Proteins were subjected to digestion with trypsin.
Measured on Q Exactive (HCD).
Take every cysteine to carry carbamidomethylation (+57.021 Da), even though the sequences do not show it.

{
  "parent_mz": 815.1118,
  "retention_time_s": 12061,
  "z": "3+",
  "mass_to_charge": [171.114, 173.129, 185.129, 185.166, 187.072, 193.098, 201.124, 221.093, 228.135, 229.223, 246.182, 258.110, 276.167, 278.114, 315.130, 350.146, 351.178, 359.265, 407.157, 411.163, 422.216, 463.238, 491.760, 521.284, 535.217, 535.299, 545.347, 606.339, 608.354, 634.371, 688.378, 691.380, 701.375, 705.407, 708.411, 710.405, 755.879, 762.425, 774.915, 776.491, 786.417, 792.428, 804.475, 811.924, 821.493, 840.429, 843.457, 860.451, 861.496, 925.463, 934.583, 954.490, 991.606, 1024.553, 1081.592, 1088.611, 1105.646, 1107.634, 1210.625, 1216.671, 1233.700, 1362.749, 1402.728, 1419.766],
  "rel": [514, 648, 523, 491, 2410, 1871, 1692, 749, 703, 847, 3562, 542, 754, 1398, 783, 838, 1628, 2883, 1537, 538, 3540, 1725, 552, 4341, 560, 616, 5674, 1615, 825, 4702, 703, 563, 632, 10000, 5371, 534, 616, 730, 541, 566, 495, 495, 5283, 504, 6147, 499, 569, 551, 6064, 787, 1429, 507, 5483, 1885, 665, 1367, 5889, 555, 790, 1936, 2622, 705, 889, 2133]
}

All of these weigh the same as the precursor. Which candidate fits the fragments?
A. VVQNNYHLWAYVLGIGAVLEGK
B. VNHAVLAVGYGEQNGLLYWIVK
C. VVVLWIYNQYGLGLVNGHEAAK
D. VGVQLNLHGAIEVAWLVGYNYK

The answer is B, VNHAVLAVGYGEQNGLLYWIVK. Count of matched b and y ions: 0 for A, 22 for B, 0 for C and 2 for D.

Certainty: high, 99%
Fragment ions: 171.114 (AV internal); 185.129 (LA internal); 187.072 (GE internal); 193.098 (GY-CO internal); 221.093 (GY internal); 228.135 (AVG internal); 246.182 (y2); 258.110 (EQ internal); 278.114 (GYG internal); 315.130 (GEQ internal); 351.178 (b3); 359.265 (y3); 407.157 (GYGE internal); 422.216 (b4); 463.238 (LYW internal); 521.284 (b5); 545.347 (y4); 634.371 (b6); 688.378 (b7-NH3); 691.380 (y5-NH3); 701.375 (y12-H2O(2+)); 705.407 (b7); 708.411 (y5); 804.475 (b8); 811.924 (b16(2+)); 821.493 (y6); 861.496 (b9); 934.583 (y7); 991.606 (y8); 1024.553 (b10); 1081.592 (b11); 1088.611 (y9-NH3); 1105.646 (y9); 1210.625 (b12); 1216.671 (y10-NH3); 1233.700 (y10); 1362.749 (y11); 1402.728 (y12-NH3); 1419.766 (y12)